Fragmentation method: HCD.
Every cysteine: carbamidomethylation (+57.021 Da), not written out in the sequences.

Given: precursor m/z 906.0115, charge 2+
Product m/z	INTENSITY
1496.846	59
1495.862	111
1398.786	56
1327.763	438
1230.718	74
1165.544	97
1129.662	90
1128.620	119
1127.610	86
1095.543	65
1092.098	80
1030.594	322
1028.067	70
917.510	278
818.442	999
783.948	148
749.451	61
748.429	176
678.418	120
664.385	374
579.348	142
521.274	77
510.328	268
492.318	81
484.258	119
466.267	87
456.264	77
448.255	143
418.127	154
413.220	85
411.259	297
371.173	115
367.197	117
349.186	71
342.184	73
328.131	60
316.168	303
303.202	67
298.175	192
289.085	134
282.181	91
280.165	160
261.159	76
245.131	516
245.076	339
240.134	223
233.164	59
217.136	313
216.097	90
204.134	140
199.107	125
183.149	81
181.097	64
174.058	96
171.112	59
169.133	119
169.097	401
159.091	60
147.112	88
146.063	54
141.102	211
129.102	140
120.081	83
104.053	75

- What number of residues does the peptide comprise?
  It contains 18 residues.

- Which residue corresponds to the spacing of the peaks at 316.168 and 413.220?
  The distance between the peaks is 97.052, which fits the residue mass of proline (P), 97.053.

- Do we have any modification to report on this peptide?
  No reportable modification.

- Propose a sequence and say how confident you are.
  IMAPAPTVLVPTVSMVGK
ID confidence: 0.99

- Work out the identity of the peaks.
  818.442 → y8
245.131 → b2
1327.763 → y13
169.097 → int AP
664.385 → y13^2+
1030.594 → y10
217.136 → a2
316.168 → b3
411.259 → int PTVL
917.510 → y9
510.328 → int PTVLV
240.134 → int APA
141.102 → int AP-28
298.175 → int PTV
748.429 → y15^2+
280.165 → int PTV-18
783.948 → y16^2+
579.348 → int PAPTVL
129.102 → y1-18
204.134 → y2
199.107 → int PT
484.258 → b5
367.197 → int PAPT
371.173 → int MAPA
1495.862 → y15
1129.662 → y11
147.112 → y1
466.267 → int PAPTV
413.220 → b4
456.264 → a5
521.274 → y5
104.053 → immonium M
1230.718 → y12
303.202 → y3
181.097 → int PT-18
171.112 → int PT-28